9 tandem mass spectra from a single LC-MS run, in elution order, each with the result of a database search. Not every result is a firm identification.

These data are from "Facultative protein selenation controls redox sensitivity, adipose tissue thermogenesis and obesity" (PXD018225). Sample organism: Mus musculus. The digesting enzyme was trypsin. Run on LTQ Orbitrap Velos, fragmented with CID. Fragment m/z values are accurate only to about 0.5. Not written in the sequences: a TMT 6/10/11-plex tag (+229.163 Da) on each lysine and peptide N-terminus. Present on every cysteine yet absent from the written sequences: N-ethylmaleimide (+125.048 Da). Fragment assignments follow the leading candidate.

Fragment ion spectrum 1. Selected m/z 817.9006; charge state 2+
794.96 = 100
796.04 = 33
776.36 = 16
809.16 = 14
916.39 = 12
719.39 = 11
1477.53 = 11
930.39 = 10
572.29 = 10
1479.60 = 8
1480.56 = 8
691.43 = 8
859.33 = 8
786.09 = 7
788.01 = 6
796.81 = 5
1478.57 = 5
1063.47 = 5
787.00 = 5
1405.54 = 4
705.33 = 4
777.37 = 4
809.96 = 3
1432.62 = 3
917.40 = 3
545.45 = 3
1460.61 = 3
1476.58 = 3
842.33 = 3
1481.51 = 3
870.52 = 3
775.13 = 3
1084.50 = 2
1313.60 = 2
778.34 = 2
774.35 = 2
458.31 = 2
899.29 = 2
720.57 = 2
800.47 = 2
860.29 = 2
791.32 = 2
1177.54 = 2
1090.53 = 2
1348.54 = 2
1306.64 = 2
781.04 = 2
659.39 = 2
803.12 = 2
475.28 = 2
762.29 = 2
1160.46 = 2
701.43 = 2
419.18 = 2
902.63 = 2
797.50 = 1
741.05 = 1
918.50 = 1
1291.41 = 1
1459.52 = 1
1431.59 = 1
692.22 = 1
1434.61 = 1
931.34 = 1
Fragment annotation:
- y6, 705.33
- y8 +PG, 859.33
- y9 +G, 916.39
- y10 +F, 1063.47
- b4, 458.31
- b5 +N, 572.29
- b6 +F, 719.39
- b7 +G, 776.36
- b9 +PG, 930.39
- b11 +PG, 1084.50
- b13 +S[Formyl]N, 1313.60
- b14 +F, 1460.61
- y8-NH3, 842.33
- y9-NH3, 899.29
- a6, 691.43
- a14, 1432.62
- precursor-H2O²⁺, 809.16
- b6+i, 720.57
- b7+i, 777.37
- y8+i, 860.29
- y9+i, 917.40
- b9+i, 931.34
Ranked matches:
  GGGGNFGPGPGS[Formyl]NFR - 90%
Modifications: formylation on S12; Calculated monoisotopic mass: 1633.7800 Da; Explained intensity: 33%; Measured neutral mass: 1633.787 Da

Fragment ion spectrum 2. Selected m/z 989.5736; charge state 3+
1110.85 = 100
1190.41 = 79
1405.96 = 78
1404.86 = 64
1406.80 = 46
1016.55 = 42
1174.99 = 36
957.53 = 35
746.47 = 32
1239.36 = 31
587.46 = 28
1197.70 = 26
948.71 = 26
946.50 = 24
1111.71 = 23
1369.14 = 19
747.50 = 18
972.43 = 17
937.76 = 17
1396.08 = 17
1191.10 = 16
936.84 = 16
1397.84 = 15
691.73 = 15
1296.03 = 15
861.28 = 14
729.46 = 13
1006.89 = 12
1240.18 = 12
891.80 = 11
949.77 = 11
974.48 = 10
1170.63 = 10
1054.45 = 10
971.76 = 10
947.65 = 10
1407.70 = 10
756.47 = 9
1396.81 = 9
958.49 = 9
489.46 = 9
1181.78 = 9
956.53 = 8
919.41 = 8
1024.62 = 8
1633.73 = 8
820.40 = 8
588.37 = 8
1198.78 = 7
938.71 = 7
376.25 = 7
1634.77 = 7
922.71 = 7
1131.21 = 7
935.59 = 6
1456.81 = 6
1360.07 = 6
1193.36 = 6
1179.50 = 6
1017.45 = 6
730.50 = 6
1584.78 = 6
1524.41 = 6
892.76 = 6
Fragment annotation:
- y1 +K, 376.25
- y2 +L, 489.46
- y4 +QE, 746.47
- y5 +D, 861.28
- y6 +Y, 1024.62
- y7²⁺ +K, 691.73
- y9²⁺ +EE, 820.40
- y11²⁺ +TE, 935.59
- y16²⁺, 1190.41
- b1 +K, 587.46
- b7, 1197.70
- b10 +EEE, 1584.78
- b11²⁺ +K, 971.76
- b13²⁺ +YD, 1110.85
- b14²⁺ +Q, 1174.99
- b15²⁺ +E, 1239.36
- b16²⁺ +L, 1296.03
- y4-NH3, 729.46
- b1+i, 588.37
- y4-NH3+i, 730.50
- y4+i, 747.50
- b7+i, 1198.78
Ranked matches:
  KPVAELTEEEKYDQELK selected as M+1 - 99%
Modifications: only the fixed ones; Calculated monoisotopic mass: 2964.6831 Da; Explained intensity: 41%; Measured neutral mass: 2965.699 Da (M+1 peak)

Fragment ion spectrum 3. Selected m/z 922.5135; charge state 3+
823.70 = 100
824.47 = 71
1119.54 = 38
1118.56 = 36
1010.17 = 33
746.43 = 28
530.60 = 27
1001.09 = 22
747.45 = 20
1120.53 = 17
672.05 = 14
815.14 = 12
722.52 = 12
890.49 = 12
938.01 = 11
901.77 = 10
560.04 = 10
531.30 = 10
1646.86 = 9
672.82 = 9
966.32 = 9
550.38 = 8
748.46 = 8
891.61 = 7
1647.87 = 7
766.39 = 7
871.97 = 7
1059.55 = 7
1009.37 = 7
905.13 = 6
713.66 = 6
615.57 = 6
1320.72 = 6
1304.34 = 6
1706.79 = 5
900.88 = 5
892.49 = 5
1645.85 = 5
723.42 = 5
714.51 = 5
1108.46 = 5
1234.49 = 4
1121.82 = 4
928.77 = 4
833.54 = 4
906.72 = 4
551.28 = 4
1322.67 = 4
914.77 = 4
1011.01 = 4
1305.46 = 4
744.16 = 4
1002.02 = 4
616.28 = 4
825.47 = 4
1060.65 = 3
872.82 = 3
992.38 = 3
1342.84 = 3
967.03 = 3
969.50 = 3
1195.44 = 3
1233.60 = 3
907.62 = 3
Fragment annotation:
- y3 +SSK, 550.38
- y5 +PV, 746.43
- y6 +S, 833.54
- y7 +G, 890.49
- y9 +PM, 1118.56
- y9²⁺, 560.04
- y10 +D, 1233.60
- y11 +S, 1320.72
- b5, 1059.55
- b5²⁺, 530.60
- b8 +GLL, 1342.84
- b8²⁺, 672.05
- b9²⁺ +T, 722.52
- b11 +SD, 1645.85
- b11²⁺, 823.70
- b12²⁺ +P, 871.97
- b14²⁺ +MG, 966.32
- y16-H2O²⁺ or y16-NH3²⁺, 901.77
- y3+i, 551.28
- y7+i, 891.61
- b5+i, 1060.65
Ranked matches:
  EKEVDGLLTSDPMGSPVSSK selected as M+2 - 99%
Modifications: only the fixed ones; Calculated monoisotopic mass: 2762.4980 Da; Explained intensity: 44%; Measured neutral mass: 2764.519 Da (M+2 peak)

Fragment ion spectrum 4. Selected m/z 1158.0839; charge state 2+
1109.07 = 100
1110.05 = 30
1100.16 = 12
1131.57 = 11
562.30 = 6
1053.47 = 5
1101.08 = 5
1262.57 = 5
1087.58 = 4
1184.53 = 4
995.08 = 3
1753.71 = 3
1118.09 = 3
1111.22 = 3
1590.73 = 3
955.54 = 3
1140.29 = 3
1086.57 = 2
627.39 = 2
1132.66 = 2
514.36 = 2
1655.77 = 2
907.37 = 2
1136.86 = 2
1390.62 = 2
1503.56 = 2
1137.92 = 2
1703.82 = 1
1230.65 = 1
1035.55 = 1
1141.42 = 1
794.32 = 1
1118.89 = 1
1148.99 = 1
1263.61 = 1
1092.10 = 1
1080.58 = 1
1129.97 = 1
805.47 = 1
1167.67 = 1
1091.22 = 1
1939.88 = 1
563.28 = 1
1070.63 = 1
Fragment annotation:
- y2 +WK, 562.30
- y4 +QD, 805.47
- y7 +PTQ, 1131.57
- y8 +M, 1262.57
- y11 +SLQ, 1590.73
- b7, 1053.47
- b8 +M, 1184.53
- b13, 1753.71
- b14 +W, 1939.88
- b3-H3PO4, 514.36
- b4-H3PO4, 627.39
- b5-H2O, 794.32
- b6-H2O, 907.37
- b7-H3PO4, 955.54
- b8-H3PO4, 1086.57
- b13-H3PO4, 1655.77
- precursor-H3PO4²⁺, 1109.07
- y2+i, 563.28
- y7+i, 1132.66
Ranked matches:
  S[Phospho]QSLSLQMPTQQDWK - 60%
  SQS[Phospho]LSLQMPTQQDWK - 40%
Same sequence; the site is what is uncertain.
Measured neutral mass: 2314.153 Da

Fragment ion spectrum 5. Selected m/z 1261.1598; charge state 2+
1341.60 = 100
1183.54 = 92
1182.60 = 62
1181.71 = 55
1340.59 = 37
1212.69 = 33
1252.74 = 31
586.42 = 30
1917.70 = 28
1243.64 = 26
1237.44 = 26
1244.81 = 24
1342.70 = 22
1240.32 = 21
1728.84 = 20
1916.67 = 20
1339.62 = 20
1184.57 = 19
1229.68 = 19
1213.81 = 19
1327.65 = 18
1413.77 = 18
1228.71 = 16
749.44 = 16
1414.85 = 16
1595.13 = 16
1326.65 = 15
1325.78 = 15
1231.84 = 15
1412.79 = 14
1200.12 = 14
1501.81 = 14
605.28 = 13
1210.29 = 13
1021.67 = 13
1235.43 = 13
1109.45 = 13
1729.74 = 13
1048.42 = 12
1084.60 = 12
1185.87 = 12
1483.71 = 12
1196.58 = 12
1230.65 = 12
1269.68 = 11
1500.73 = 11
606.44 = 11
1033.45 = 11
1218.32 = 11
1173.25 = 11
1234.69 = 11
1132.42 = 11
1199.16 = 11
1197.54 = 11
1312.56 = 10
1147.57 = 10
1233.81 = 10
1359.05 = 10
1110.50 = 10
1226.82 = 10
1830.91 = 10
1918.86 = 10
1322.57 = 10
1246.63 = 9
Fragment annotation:
- y10, 1084.60
- y11 +P, 1181.71
- y13 +GS, 1325.78
- y14 +S, 1412.79
- b3 +VFE, 605.28
- b6 +STC, 1021.67
- b9 +SSG, 1252.74
- b10 +S, 1339.62
- b9-H2O, 1234.69
- y13+i, 1326.65
Ranked matches:
  VFESTCSSGSPGSNQALLLLR selected as M+1 - 75%
  VFESTCSSGSPGSN[Deamidated]QALLLLR - 5%
  VFESTCSSGSPGSNQ[Deamidated]ALLLLR - 5%
The extra dalton could be deamidation or an isotope peak.
Measured neutral mass: 2520.305 Da (M+1 peak)

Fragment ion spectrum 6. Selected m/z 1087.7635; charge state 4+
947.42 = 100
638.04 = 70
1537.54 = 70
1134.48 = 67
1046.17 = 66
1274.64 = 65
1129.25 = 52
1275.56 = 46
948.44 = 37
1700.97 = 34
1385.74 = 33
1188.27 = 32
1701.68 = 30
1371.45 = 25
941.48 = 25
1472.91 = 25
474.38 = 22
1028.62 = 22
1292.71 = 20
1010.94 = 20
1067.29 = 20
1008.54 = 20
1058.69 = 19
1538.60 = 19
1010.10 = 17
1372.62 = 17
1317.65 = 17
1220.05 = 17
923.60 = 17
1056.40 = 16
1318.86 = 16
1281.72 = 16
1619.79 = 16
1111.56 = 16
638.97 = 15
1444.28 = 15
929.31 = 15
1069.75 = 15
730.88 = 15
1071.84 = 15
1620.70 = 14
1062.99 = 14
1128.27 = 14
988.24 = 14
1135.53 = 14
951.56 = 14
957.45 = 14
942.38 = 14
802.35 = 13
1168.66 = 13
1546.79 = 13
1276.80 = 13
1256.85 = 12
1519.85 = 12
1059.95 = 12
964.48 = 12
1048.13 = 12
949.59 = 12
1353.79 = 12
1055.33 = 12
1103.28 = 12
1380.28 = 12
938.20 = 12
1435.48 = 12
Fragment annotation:
- y6, 947.42
- y6²⁺, 474.38
- y9 +PTE, 1274.64
- y9²⁺, 638.04
- y11²⁺ +GE, 730.88
- y18²⁺, 1071.84
- y20²⁺ +GG, 1129.25
- b6, 941.48
- b7 +S, 1028.62
- b9 +TY, 1292.71
- b11 +CV, 1619.79
- b15²⁺, 1046.17
- b17²⁺ +GG, 1103.28
- b23²⁺, 1380.28
- b24²⁺ +Q, 1444.28
- b25²⁺ +G, 1472.91
- b26²⁺ +E, 1537.54
- b29²⁺ +PTE, 1700.97
- y18-H2O²⁺, 1062.99
- b8-H2O, 1111.56
- y15²⁺ or b6-H2O, 923.60
- b6+i, 942.38
- y6+i, 948.44
- y9+i, 1275.56
- b11+i, 1620.70
Ranked matches:
  QLEDILSTYCVDNNQGGPAEEGAQGEPTEPEDTEK selected as M+1 - 85%
Modifications: only the fixed ones; Calculated monoisotopic mass: 4346.0062 Da; Explained intensity: 54%; Measured neutral mass: 4347.025 Da (M+1 peak)

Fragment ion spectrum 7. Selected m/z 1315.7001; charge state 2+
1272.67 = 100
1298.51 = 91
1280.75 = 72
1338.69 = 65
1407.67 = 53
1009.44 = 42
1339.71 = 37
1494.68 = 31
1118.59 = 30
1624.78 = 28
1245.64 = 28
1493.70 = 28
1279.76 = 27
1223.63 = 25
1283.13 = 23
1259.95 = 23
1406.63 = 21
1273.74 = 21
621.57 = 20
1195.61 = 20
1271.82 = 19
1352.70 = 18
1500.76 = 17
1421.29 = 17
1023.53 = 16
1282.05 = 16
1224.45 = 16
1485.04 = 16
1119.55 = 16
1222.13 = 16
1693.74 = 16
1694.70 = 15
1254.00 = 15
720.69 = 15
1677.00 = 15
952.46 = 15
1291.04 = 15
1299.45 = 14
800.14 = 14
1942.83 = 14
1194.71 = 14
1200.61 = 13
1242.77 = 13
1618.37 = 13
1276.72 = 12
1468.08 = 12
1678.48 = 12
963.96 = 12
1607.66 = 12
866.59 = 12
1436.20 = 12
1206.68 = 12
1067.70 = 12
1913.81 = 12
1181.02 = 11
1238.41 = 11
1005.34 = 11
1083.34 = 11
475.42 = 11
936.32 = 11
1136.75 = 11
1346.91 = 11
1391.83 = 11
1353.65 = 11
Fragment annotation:
- y7, 952.46
- y9 +EL, 1194.71
- y11 +PD, 1406.63
- y12 +S, 1493.70
- y14 +SL, 1693.74
- b6, 936.32
- b7 +S, 1023.53
- b8 +L, 1136.75
- b9 +S, 1223.63
- b7-H2O, 1005.34
- b8-H2O, 1118.59
- a9, 1195.61
- b8-H2O+i, 1119.55
- b9+i, 1224.45
- y12+i, 1494.68
- y14+i, 1694.70
Ranked matches:
  ESELTFSLSPDELGTSSIMK selected as M+1 - 70%
Measured neutral mass: 2629.386 Da (M+1 peak)

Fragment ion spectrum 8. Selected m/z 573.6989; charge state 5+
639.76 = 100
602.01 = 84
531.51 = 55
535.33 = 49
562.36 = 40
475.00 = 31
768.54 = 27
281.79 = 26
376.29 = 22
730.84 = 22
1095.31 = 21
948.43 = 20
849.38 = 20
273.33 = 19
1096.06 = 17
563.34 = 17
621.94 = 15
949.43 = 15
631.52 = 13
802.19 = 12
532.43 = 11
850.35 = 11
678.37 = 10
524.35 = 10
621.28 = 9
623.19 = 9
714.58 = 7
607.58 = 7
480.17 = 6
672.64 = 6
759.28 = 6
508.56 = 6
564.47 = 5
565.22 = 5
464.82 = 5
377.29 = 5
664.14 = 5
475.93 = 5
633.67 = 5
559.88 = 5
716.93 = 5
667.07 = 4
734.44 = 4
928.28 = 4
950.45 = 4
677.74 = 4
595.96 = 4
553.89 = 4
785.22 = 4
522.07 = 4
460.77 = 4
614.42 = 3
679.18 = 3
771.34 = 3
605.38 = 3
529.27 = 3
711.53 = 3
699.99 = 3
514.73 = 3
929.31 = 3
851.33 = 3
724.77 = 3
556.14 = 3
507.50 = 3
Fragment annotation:
- y1 +K, 376.29
- y2 +W, 562.36
- y2²⁺, 281.79
- y12²⁺, 802.19
- y12³⁺, 535.33
- y14³⁺ +AE, 602.01
- y15³⁺ +I, 639.76
- b3 +IDF, 605.38
- b4 +E, 734.44
- b5 +D, 849.38
- b6 +V, 948.43
- b6²⁺, 475.00
- b7²⁺ +I, 531.51
- b9²⁺ +AE, 631.52
- b18²⁺, 1095.31
- y1+i, 377.29
- y2+i, 563.34
- b5+i, 850.35
- b6+i, 949.43
Ranked matches:
  IDFEDVIAEPEGTHSFDGIWK selected as M+1 - 85%
Modifications: only the fixed ones; Calculated monoisotopic mass: 2862.4482 Da; Explained intensity: 65%; Measured neutral mass: 2863.458 Da (M+1 peak)

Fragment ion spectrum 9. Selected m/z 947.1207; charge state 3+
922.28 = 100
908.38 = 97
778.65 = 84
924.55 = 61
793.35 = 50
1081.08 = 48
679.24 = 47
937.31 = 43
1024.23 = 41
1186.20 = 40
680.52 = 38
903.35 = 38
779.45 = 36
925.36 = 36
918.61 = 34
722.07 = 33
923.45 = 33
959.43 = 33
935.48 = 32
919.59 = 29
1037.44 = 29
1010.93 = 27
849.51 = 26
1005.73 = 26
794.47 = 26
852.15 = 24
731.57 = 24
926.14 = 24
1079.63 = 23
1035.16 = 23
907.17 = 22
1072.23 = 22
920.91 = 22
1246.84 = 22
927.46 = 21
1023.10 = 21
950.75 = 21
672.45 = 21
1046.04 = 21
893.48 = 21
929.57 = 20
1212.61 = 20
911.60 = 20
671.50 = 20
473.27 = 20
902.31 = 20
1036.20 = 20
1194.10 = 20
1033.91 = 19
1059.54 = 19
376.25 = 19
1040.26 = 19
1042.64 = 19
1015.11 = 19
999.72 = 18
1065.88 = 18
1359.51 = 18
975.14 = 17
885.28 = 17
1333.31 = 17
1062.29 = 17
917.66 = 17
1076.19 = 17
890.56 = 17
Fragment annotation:
- y5, 679.24
- y6 +N, 793.35
- y7 +E, 922.28
- y15²⁺, 975.14
- b2 +EN, 473.27
- b4 +QA, 672.45
- b9, 1359.51
- b13²⁺, 902.31
- b14²⁺ +L, 959.43
- b10-H2O²⁺, 722.07
- b11-H2O²⁺, 778.65
- b13-H2O²⁺, 893.48
- b12²⁺ or y14-H2O²⁺, 852.15
- y6+i, 794.47
- y7+i, 923.45
Ranked matches:
  ENQASMCQLTLETLENPEFMR selected as M+1 - 90%
  ENQASMCQ[Deamidated]LTLETLENPEFMR - 5%
The extra dalton could be deamidation or an isotope peak.
Modifications: only the fixed ones; Calculated monoisotopic mass: 2837.3237 Da; Explained intensity: 29%; Measured neutral mass: 2838.340 Da (M+1 peak)